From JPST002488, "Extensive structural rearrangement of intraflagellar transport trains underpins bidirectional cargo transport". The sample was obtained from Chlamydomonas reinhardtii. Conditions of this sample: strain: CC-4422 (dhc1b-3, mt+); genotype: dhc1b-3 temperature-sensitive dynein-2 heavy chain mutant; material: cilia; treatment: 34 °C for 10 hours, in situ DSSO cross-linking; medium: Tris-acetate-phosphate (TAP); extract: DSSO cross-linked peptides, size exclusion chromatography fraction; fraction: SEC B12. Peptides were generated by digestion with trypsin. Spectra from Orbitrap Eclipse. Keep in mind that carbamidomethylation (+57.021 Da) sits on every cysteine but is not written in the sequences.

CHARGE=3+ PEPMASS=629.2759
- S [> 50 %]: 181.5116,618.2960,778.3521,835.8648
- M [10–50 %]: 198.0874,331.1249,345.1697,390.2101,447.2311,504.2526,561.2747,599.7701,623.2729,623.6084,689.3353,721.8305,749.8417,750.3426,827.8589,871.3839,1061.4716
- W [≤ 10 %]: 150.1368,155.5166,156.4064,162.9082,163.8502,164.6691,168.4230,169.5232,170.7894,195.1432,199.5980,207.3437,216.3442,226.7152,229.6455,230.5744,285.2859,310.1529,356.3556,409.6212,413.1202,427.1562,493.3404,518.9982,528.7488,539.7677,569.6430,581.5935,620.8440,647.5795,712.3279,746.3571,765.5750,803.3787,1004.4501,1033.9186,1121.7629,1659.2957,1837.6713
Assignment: GSADGGGSVHGGSGGGAGGGGGASR (confidence 0.99)
Calculated monoisotopic mass: 1884.8059 Da; Backbone bonds with an ion: 15 of 24; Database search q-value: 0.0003; From protein: Uncharacterized protein (CHLRE_02g147350v5, A0A2K3E3M4); Position in protein: 973-997
Identified fragments: 198.0874 b3-H2O | 331.1249 b4 | 345.1697 y9++ | 390.2101 y4 | 427.1562 b6-H2O | 447.2311 y5 | 504.2526 y6 | 561.2747 y7 | 599.7701 y16++ | 618.2960 y8 | 623.2729 prec-H2O+++ | 623.6084 prec-H2O+++ 13C | 689.3353 y9 | 712.3279 y19-H2O++ | 746.3571 y10 | 749.8417 y20++ | 750.3426 y20++ 13C | 778.3521 y21++ | 803.3787 y11 | 835.8648 y22++ | 871.3839 y23++ | 1004.4501 y14 | 1061.4716 y15